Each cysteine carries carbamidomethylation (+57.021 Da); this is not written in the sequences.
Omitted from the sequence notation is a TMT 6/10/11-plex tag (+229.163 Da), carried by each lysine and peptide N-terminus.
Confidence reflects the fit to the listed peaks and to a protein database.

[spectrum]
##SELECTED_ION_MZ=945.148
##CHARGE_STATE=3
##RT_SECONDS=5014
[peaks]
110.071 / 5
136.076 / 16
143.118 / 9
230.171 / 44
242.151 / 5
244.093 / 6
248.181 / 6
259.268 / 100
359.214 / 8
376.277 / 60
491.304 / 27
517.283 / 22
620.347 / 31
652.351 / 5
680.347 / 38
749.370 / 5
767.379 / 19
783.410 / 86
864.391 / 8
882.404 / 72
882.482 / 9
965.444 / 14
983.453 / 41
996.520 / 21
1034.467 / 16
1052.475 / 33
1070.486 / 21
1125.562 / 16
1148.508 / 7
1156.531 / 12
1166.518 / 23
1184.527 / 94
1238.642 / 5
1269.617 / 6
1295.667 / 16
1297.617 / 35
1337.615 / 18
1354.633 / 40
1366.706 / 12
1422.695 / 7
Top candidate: EGTYSDTSNIGIAGLENVYEDK (99%)
Chemical formula: C117[13C]8H195N27[15N]2O45
Monoisotopic mass: 2832.4071 Da
Bond coverage: 20 of 21
Source protein: Penicillin-binding protein 3 (pbpC, P42971)
Location: 281-302
Precursor neutral mass: 2832.422 Da
Peak identities:
* 136.076 = imm. Y
* 230.171 = cleaved tag
* 242.151 = GIA internal
* 244.093 = EN internal
* 359.214 = b1
* 376.277 = y1
* 491.304 = y2
* 517.283 = b3
* 620.347 = y3
* 652.351 = a4
* 680.347 = b4
* 749.370 = b5-H2O
* 767.379 = b5
* 783.410 = y4
* 864.391 = b6-H2O
* 882.404 = b6
* 882.482 = y5
* 965.444 = b7-H2O
* 983.453 = b7
* 996.520 = y6
* 1052.475 = b8-H2O
* 1070.486 = b8
* 1125.562 = y7
* 1156.531 = a9
* 1166.518 = b9-H2O
* 1184.527 = b9
* 1238.642 = y8
* 1269.617 = a10
* 1295.667 = y9
* 1297.617 = b10
* 1337.615 = b11-NH3
* 1354.633 = b11
* 1366.706 = y10

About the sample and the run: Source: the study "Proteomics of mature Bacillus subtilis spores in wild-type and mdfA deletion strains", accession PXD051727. Biological source: Bacillus subtilis PY79. The sample: strain: PY79; material: mature spores; extract: high pH reversed-phase peptide fraction; fraction: 2. Digested with trypsin. The mass spectrometer was Orbitrap Fusion.